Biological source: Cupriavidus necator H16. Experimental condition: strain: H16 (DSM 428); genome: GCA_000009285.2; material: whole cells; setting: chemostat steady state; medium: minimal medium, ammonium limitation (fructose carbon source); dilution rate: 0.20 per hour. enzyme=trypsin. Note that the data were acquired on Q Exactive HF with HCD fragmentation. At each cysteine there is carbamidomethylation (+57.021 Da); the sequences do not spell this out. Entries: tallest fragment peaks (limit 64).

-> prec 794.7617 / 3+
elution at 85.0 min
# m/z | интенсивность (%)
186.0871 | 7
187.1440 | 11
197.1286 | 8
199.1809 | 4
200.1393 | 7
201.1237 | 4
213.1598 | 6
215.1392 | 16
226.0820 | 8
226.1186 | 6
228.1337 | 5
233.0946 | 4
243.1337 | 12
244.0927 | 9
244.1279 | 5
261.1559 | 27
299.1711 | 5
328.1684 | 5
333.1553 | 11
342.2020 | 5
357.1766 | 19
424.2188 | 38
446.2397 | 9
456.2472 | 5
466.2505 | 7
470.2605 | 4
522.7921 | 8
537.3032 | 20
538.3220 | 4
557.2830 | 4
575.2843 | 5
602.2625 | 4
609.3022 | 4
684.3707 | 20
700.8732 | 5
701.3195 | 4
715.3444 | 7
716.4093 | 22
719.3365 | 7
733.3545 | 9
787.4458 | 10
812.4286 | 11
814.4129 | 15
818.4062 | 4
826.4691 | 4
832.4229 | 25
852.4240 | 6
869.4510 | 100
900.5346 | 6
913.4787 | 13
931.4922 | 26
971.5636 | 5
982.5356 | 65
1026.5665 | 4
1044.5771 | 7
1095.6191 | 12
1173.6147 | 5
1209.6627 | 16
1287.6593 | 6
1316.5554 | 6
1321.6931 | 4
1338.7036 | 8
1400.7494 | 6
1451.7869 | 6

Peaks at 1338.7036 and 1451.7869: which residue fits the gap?
Gap: 113.0833 | Match: leucine or isoleucine (L/I) | Residue mass: 113.0841

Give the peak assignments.
mz,ion
261.16,y2 +NK
424.22,y3 +Y
537.30,y4 +L
684.37,y5 +F
812.43,y6 +Q
869.45,y7 +G
982.54,y8 +I
1095.62,y9 +L
1209.66,y10 +N
1338.70,y11 +E
1451.79,y12 +L
215.14,b2 +IT
575.28,b5 +MTQ
733.35,b7 +SA
832.42,b8 +V
931.49,b9 +V
1044.58,b10 +L
1173.61,b11 +E
1287.66,b12 +N
1400.75,b13 +L
244.13,y2-NH3
852.42,y7-NH3
197.13,b2-H2O
328.17,b3-H2O
715.34,b7-H2O
814.41,b8-H2O
913.48,b9-H2O
1026.57,b10-H2O
187.14,a2
186.09,int(GQ)
200.14,int(NL-CO)
213.16,int(VL)
226.08,int(EN-H2O)
228.13,int(NL)
233.09,int(TM)
243.13,int(LE)
244.09,int(EN)
299.17,int(IGQ)
333.16,int(GQF)
342.20,int(VLE)
357.18,int(LEN)
446.24,int(IGQF)
456.25,int(VLEN)
470.26,int(LENL)

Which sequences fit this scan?
ITMTQSAVVLENLIGQFLYNK
Confidence: 0.99